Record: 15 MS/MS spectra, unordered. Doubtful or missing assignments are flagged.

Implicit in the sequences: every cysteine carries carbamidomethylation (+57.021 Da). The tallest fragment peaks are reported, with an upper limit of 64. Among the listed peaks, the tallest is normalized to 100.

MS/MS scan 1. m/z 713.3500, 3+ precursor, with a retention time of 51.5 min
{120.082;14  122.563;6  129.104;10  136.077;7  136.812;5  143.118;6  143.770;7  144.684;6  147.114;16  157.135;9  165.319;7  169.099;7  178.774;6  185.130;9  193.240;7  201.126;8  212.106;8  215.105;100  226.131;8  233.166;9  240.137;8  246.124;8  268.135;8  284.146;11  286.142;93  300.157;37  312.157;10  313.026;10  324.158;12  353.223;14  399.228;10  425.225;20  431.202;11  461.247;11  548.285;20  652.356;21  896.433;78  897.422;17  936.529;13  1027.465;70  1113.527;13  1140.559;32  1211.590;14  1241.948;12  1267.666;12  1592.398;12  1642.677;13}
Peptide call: [+43.0058]-VELEAKVDALMDEINFMK, good
Calculated mass: 2137.0435 Da; Bond coverage: 7 of 17; Observed mass: 2137.028 Da; Order not fixed by the main ion series: V1-D8, D12-E13, I14-N15, F16-M17
Assignments:
  147.11 y1
  425.23 y3
  652.36 y5
  896.43 y7
  1027.47 y8
  1140.56 y9
  1211.59 y10
  129.10 y1-H2O
  286.14 int VDA
  300.16 int DAL
  399.23 int VDAL
  431.20 int DALM
  120.08 imm(F)

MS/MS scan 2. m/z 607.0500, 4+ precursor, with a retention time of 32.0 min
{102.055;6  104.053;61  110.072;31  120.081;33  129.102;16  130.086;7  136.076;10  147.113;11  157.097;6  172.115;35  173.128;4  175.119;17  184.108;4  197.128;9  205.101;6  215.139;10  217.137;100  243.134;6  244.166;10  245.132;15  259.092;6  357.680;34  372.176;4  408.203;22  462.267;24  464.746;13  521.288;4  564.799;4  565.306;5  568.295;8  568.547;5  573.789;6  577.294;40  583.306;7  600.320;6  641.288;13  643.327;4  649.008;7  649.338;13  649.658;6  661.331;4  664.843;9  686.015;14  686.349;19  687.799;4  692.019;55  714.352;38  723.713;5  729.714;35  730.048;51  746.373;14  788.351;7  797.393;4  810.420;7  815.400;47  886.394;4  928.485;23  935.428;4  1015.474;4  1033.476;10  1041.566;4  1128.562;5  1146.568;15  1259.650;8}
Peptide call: [+43.0058]-MLEEIM[+15.9949]KYEASILTHDSSIR, fair; or [+43.0058]-M[+15.9949]LEEIMKYEASILTHDSSIR, speculative
Observed mass: 2424.171 Da
Assignments (best match):
  175.12 y1
  462.27 y4
  577.29 y5
  714.35 y6
  357.68 y6++
  815.40 y7
  408.20 y7++
  928.49 y8
  464.75 y8++
  1041.57 y9
  521.29 y9++
  564.80 y10++
  600.32 y11++
  664.84 y12++
  746.37 y13++
  810.42 y14++
  797.39 y7-H2O
  197.13 int LT-H2O
  215.14 int LT
  243.13 int LE
  259.09 int EE
  372.18 int LEE
  102.06 imm(E)
  104.05 imm(M)
  110.07 imm(H)
  136.08 imm(Y)
  565.31 y10++ 13C

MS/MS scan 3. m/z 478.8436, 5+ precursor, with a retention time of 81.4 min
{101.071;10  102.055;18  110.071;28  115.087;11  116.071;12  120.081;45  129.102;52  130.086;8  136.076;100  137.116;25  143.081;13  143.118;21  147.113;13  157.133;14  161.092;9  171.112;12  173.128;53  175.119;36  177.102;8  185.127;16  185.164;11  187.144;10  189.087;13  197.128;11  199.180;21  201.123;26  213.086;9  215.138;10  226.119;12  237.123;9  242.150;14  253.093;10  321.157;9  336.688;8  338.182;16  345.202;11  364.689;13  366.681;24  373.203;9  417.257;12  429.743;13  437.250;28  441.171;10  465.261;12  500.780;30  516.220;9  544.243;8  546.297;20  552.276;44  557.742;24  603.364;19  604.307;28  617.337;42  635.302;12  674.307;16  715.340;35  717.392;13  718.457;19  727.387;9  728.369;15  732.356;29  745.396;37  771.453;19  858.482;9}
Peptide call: STDHPKYSDM[+15.9949]IVAAIQAEKNR, firm
Calculated mass: 2389.1696 Da; Bond coverage: 11 of 20; Observed mass: 2389.182 Da; Order not fixed by the main ion series: S1-T2, D3-H4, P5-D9, M10-V12, K19-N20
Assignments:
  175.12 y1
  417.26 y3
  546.30 y4
  617.34 y5
  745.40 y6
  373.20 y6++
  858.48 y7
  429.74 y7++
  465.26 y8++
  500.78 y9++
  189.09 b2
  441.17 b4
  516.22 b9++
  727.39 y6-H2O
  728.37 y6-NH3
  364.69 y6-NH3++
  161.09 a2
  242.15 int VAA
  101.07 imm(Q)
  102.06 imm(E)
  110.07 imm(H)
  136.08 imm(Y)

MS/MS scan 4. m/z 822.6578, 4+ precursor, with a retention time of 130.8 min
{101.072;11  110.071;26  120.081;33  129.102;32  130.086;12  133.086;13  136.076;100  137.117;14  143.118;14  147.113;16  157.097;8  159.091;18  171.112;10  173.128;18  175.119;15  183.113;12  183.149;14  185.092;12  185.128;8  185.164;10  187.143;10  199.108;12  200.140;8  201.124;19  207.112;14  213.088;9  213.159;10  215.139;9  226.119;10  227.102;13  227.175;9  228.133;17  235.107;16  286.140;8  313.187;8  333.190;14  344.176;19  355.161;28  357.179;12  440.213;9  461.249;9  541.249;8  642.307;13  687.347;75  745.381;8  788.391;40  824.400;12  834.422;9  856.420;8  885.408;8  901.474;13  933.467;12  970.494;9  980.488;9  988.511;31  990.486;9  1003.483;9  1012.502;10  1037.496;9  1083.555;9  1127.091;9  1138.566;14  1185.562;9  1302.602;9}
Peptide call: AGVETTTPSKQSN[+0.9840]NKYAASSYLSLTPEQWK, tentative; or AGVETTTPSKQ[+0.9840]SNNKYAASSYLSLTPEQWK, speculative; or AGVETTTPSKQSNN[+0.9840]KYAASSYLSLTPEQWK, speculative
Observed mass: 3286.602 Da
Assignments (best match):
  147.11 y1
  333.19 y2
  461.25 y3
  687.35 y5
  344.18 y5++
  788.39 y6
  901.47 y7
  988.51 y8
  228.13 b3
  357.18 b4
  1302.60 b13
  129.10 y1-H2O
  130.09 y1-NH3
  970.49 y8-H2O
  440.21 b5-H2O
  642.31 b7-H2O
  1003.48 b20-H2O++
  1185.56 b23-NH3++
  101.07 a2
  200.14 a3
  157.10 int GV
  171.11 int TP-CO
  173.13 int LS-CO
  183.11 int LS-H2O
  185.09 int PS
  187.14 int LT-CO
  199.11 int TP
  201.12 int LS
  207.11 int YA-CO
  215.14 int LT
  227.10 int PE
  235.11 int YA
  286.14 int GVE
  313.19 int PSK
  355.16 int PEQ
  136.08 imm(Y)
  159.09 imm(W)

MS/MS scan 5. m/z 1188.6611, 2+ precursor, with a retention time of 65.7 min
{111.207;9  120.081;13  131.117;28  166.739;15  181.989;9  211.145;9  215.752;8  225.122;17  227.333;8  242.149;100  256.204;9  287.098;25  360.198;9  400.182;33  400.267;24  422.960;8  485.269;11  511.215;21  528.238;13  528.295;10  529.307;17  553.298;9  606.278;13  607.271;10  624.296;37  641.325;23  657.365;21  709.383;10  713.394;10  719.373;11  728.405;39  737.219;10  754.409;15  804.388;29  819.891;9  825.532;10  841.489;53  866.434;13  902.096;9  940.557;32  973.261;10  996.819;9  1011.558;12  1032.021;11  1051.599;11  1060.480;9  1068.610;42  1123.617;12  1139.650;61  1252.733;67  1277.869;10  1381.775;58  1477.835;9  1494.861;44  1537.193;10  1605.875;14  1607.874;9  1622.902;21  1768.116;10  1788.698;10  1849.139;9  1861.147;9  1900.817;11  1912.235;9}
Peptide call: LQLN[+0.9840]GNLQLELAQVLAQERPK, good; or LQLNGN[+0.9840]LQLELAQVLAQERPK, speculative
Calculated mass: 2375.3173 Da; Bond coverage: 15 of 20; Observed mass: 2375.308 Da; Order not fixed by the main ion series: L1-Q2, N4-N6, R19-K21
Assignments (best match):
  400.27 y3
  529.31 y4
  657.37 y5
  728.41 y6
  841.49 y7
  940.56 y8
  1068.61 y9
  1139.65 y10
  1252.73 y11
  1381.78 y12
  1494.86 y13
  1622.90 y14
  1011.56 y18++
  242.15 b2
  641.33 b6
  754.41 b7
  1051.60 y9-NH3
  1477.84 y13-NH3
  1605.88 y14-NH3
  1123.62 y20-NH3++
  225.12 b2-NH3
  624.30 b6-NH3
  287.10 int N[+0.9840]GN
  400.18 int LN[+0.9840]GN

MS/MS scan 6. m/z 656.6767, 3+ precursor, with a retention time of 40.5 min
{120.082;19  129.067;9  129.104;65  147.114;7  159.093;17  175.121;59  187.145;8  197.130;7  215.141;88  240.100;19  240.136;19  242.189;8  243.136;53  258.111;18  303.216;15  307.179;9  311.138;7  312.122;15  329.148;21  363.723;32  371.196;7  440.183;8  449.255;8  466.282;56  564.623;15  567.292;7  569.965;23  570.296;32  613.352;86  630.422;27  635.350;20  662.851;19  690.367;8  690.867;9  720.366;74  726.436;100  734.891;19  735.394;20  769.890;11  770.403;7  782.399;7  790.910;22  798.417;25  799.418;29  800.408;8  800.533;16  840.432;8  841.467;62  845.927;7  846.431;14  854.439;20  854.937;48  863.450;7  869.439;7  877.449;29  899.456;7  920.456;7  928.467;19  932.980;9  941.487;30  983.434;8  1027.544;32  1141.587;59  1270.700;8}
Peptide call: LEQEAQKNWDLFYKR, firm
Calculated mass: 1966.9901 Da; Bond coverage: 12 of 14; Observed mass: 1967.008 Da; Order not fixed by the main ion series: L1-E2, A5-Q6
Assignments:
  175.12 y1
  303.22 y2
  466.28 y3
  613.35 y4
  307.18 y4++
  726.44 y5
  363.72 y5++
  841.47 y6
  1027.54 y7
  1141.59 y8
  635.35 y9++
  734.89 y11++
  799.42 y12++
  863.45 y13++
  243.14 b2
  371.20 b3
  941.49 b8
  449.26 y3-NH3
  690.37 y10-H2O++
  690.87 y10-NH3++
  790.91 y12-NH3++
  854.44 y13-H2O++
  854.94 y13-NH3++
  215.14 a2
  240.10 int EQ-H2O
  258.11 int EQ
  311.14 int QEA-H2O
  329.15 int QEA
  120.08 imm(F)
  159.09 imm(W)
  735.39 y11++ 13C

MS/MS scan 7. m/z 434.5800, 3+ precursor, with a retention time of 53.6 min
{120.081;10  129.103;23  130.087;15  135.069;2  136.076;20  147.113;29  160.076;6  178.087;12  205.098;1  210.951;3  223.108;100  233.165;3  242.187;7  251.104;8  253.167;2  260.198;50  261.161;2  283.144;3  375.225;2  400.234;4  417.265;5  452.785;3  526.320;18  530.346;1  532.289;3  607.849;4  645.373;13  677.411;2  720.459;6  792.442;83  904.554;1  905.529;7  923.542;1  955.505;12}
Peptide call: SYFLRIFDIK, firm
Calculated mass: 1300.7180 Da; Bond coverage: 6 of 9; Observed mass: 1300.718 Da; Order not fixed by the main ion series: L4-F7
Assignments:
  147.11 y1
  260.20 y2
  375.23 y3
  452.79 y7++
  526.32 y8++
  607.85 y9++
  251.10 b2
  129.10 y1-H2O
  130.09 y1-NH3
  242.19 y2-H2O
  223.11 a2
  233.17 int FL-CO
  261.16 int FL
  417.27 int FLR
  530.35 int FLRI
  532.29 int RIFD
  120.08 imm(F)
  136.08 imm(Y)

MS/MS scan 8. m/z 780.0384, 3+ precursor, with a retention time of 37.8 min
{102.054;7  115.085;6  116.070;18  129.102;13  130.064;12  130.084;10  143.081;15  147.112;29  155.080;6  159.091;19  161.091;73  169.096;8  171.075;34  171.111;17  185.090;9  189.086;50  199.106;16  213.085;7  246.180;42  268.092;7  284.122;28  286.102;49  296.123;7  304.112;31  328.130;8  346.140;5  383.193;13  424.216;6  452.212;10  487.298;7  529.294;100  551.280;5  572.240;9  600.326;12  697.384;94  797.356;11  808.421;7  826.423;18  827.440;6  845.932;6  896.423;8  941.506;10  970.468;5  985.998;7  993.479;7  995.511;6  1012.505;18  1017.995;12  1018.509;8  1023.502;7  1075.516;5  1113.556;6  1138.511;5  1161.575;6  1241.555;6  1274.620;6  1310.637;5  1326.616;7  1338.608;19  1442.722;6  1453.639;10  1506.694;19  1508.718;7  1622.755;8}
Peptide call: TSDPTM[+15.9949]SSFRVTWEPAPGEVK, firm
Calculated mass: 2337.0947 Da; Bond coverage: 10 of 20; Observed mass: 2337.093 Da; Order not fixed by the main ion series: T1-S2, P4-V11, P17-E19
Assignments:
  147.11 y1
  246.18 y2
  529.29 y5
  600.33 y6
  697.38 y7
  826.42 y8
  1012.51 y9
  1113.56 y10
  1018.00 y18++
  1075.52 y19++
  189.09 b2
  304.11 b3
  129.10 y1-H2O
  130.08 y1-NH3
  808.42 y8-H2O
  986.00 y18-CH4SO++
  171.08 b2-H2O
  286.10 b3-H2O
  161.09 a2
  155.08 int PG
  169.10 int PA
  171.11 int PT-CO
  185.09 int DP-CO
  199.11 int PT
  213.09 int DP
  284.12 int PGE
  328.13 int PTM[+15.9949]-H2O
  346.14 int PTM[+15.9949]
  452.21 int PAPGE
  551.28 int PAPGEV
  102.05 imm(E)
  159.09 imm(W)

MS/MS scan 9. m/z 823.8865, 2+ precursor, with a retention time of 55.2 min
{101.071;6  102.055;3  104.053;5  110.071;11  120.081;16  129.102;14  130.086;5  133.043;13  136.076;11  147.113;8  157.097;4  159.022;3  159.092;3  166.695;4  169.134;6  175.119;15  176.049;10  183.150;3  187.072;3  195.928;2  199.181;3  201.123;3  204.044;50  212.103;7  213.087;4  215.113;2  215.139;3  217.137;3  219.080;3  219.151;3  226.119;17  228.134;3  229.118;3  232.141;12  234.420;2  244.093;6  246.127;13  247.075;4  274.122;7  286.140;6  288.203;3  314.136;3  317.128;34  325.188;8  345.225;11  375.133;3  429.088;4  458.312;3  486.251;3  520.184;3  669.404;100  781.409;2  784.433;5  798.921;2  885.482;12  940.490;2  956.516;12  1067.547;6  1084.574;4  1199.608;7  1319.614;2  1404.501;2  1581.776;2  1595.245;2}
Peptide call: [+43.0058]-CLMDQATDPNILGR, firm
Calculated mass: 1645.7552 Da; Bond coverage: 12 of 13; Observed mass: 1645.758 Da; Order not fixed by the main ion series: P9-N10
Assignments:
  175.12 y1
  232.14 y2
  345.23 y3
  458.31 y4
  669.40 y6
  784.43 y7
  885.48 y8
  956.52 y9
  1084.57 y10
  1199.61 y11
  204.04 b1
  317.13 b2
  215.11 y2-NH3
  1067.55 y10-NH3
  176.05 a1
  212.10 int PN
  213.09 int DP
  219.08 int MD-CO
  228.13 int NI
  244.09 int DQ
  247.08 int MD
  314.14 int TDP
  325.19 int PNI
  375.13 int MDQ
  101.07 imm(Q)
  104.05 imm(M)
  133.04 imm(C(cam))

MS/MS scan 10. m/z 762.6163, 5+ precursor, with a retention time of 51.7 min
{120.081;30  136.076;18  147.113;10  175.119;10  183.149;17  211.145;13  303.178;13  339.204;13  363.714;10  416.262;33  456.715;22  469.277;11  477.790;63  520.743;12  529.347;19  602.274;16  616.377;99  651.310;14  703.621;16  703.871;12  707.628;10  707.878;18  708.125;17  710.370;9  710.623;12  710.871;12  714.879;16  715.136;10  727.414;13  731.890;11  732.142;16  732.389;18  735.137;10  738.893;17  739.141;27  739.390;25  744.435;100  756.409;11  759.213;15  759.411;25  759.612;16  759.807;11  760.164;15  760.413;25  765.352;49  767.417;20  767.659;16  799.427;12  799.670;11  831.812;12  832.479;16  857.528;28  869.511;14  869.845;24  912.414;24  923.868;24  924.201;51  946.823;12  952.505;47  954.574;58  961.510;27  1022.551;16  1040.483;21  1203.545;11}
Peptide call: TRTYENFQYLENKVKVQGFKNGPLPLQSLLQR, good
Calculated mass: 3808.0424 Da; Bond coverage: 14 of 31; Observed mass: 3808.045 Da; Order not fixed by the main ion series: T1-E5, E11-L24
Assignments:
  175.12 y1
  303.18 y2
  416.26 y3
  529.35 y4
  616.38 y5
  744.44 y6
  857.53 y7
  954.57 y8
  477.79 y8++
  831.81 y22+++
  869.51 y23+++
  923.87 y24+++
  651.31 b5
  765.35 b6
  912.41 b7
  456.72 b7++
  1040.48 b8
  520.74 b8++
  1203.55 b9
  602.27 b9++
  952.51 b24+++
  1022.55 b26+++
  727.41 y6-NH3
  363.71 y6-H2O++
  469.28 y8-NH3++
  759.21 precursor-NH3^5
  183.15 int PL-CO
  211.15 int PL
  339.20 int PLQ
  120.08 imm(F)
  136.08 imm(Y)
  759.41 precursor-NH3^5 13C
  759.61 precursor-NH3^5 13C2
  759.81 precursor-NH3^5 13C3
  869.85 y23+++ 13C
  924.20 y24+++ 13C

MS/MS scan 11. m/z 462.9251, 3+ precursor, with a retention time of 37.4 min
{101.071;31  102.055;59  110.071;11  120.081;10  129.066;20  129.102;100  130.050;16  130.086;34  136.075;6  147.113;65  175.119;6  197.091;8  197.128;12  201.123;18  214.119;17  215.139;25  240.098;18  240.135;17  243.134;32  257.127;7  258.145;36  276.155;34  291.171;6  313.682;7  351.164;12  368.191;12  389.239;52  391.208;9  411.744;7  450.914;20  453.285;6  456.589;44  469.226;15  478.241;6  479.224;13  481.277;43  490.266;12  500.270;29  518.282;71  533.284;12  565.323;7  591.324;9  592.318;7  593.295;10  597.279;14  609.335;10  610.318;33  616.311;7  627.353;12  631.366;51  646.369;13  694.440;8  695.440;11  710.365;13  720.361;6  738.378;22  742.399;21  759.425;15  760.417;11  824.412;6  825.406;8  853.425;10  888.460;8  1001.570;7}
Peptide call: QQKLEQLELEK at M+1, good
Calculated mass: 1384.7562 Da; Bond coverage: 8 of 10; Observed mass: 1385.753 Da (M+1 peak); Order not fixed by the main ion series: K3-L4
Assignments:
  147.11 y1
  276.16 y2
  389.24 y3
  518.28 y4
  631.37 y5
  759.43 y6
  888.46 y7
  565.32 y9++
  257.13 b2
  627.35 b5
  129.10 y1-H2O
  130.09 y1-NH3
  258.15 y2-H2O
  500.27 y4-H2O
  742.40 y6-NH3
  240.10 b2-NH3
  368.19 b3-NH3
  481.28 b4-NH3
  609.34 b5-H2O
  610.32 b5-NH3
  738.38 b6-NH3
  490.27 b8-H2O++
  101.07 a1
  456.59 precursor-H2O+++
  215.14 int LE-CO
  243.13 int LE
  102.06 imm(E)

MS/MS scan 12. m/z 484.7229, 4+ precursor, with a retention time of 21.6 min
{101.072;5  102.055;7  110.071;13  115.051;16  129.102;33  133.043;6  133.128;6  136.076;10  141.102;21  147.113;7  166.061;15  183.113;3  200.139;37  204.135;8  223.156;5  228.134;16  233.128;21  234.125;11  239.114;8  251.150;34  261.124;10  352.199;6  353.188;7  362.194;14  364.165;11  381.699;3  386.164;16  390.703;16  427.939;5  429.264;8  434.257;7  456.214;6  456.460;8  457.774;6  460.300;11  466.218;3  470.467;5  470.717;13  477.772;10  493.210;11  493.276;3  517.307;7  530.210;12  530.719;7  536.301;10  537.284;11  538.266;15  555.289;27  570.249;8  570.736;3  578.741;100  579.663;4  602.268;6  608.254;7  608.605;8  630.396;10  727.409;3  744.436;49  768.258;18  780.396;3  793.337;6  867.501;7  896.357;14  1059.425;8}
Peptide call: [+43.0058]-RHTGERPYKCDECGK, good
Calculated mass: 1934.8476 Da; Bond coverage: 8 of 14; Observed mass: 1934.862 Da; Order not fixed by the main ion series: R1-R6, C10-D11
Assignments:
  147.11 y1
  204.14 y2
  364.17 y3
  493.21 y4
  768.26 y6
  896.36 y7
  1059.43 y8
  530.21 y8++
  578.74 y9++
  386.16 y9+++
  780.40 b6
  390.70 b6++
  129.10 y1-H2O
  381.70 b6-H2O++
  102.06 imm(E)
  110.07 imm(H)
  133.04 imm(C(cam))
  136.08 imm(Y)

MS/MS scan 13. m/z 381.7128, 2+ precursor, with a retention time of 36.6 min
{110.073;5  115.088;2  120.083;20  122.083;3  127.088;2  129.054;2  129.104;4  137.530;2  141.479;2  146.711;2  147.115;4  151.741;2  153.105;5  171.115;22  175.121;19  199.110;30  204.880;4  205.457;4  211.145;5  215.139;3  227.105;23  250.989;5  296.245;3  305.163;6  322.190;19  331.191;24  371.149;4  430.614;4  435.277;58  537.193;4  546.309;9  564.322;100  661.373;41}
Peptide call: TPEIFR, firm
Calculated mass: 761.4072 Da; Bond coverage: 5 of 5; Observed mass: 761.411 Da; Order not fixed by the main ion series: none
Assignments:
  175.12 y1
  322.19 y2
  435.28 y3
  564.32 y4
  661.37 y5
  331.19 y5++
  199.11 b2
  305.16 y2-NH3
  546.31 y4-H2O
  171.12 a2
  227.11 int PE
  120.08 imm(F)

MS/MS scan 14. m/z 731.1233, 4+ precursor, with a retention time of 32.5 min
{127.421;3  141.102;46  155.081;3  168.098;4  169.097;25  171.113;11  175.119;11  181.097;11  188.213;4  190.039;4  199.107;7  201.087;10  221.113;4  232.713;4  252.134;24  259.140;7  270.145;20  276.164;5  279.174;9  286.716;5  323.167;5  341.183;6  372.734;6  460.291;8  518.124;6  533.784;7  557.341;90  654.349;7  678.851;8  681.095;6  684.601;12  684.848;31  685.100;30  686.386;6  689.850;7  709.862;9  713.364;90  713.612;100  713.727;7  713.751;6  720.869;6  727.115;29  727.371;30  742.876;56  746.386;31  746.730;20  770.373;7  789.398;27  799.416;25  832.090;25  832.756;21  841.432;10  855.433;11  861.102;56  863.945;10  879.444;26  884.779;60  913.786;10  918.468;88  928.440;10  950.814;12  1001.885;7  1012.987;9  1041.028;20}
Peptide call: APTASQERPKEELGAGREEGAAEPALTR, firm
Calculated mass: 2920.4639 Da; Bond coverage: 18 of 27; Observed mass: 2920.464 Da; Order not fixed by the main ion series: P9-K10, G14-A15, G16-A22, A25-L26
Assignments:
  175.12 y1
  276.16 y2
  460.29 y4
  557.34 y5
  279.17 y5++
  686.39 y6
  678.85 y13++
  742.88 y15++
  799.42 y16++
  863.95 y17++
  1041.03 y20++
  746.39 y21+++
  789.40 y22+++
  832.09 y23+++
  861.10 y24+++
  884.78 y25+++
  918.47 y26+++
  950.81 y27+++
  713.36 y27++++
  169.10 b2
  270.15 b3
  341.18 b4
  841.43 b8
  533.78 b10++
  259.14 y2-NH3
  855.43 y17-NH3++
  252.13 b3-H2O
  323.17 b4-H2O
  141.10 a2
  171.11 int LG
  181.10 int PT-H2O
  199.11 int PT
  201.09 int AE
  654.35 int PKEELG
  713.61 y27++++ 13C

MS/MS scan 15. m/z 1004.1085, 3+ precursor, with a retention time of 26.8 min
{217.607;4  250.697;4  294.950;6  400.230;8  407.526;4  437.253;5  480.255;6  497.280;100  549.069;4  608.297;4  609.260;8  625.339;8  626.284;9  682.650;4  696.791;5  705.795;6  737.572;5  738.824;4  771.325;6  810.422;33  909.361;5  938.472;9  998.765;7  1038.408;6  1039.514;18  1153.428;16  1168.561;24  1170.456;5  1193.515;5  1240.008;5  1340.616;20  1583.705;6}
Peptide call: QPREDGNEEDKENQGDETQGQQPPQR at M+1, good
Calculated mass: 3008.3092 Da; Bond coverage: 11 of 25; Observed mass: 3009.304 Da (M+1 peak); Order not fixed by the main ion series: Q1-D5, G6-D10, K11-N13, G15-D16, G20-Q21, P24-R26
Assignments:
  400.23 y3
  497.28 y4
  625.34 y5
  810.42 y7
  938.47 y8
  1039.51 y9
  1168.56 y10
  1340.62 y12
  626.28 b5
  1170.46 b10
  771.33 b13++
  480.26 y4-NH3
  609.26 b5-NH3
  909.36 b8-NH3
  1038.41 b9-NH3
  1153.43 b10-NH3
  705.80 b12-NH3++

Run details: Origin (species): Homo sapiens. Proteolysis was carried out with trypsin. The experiment used HCD for fragmentation.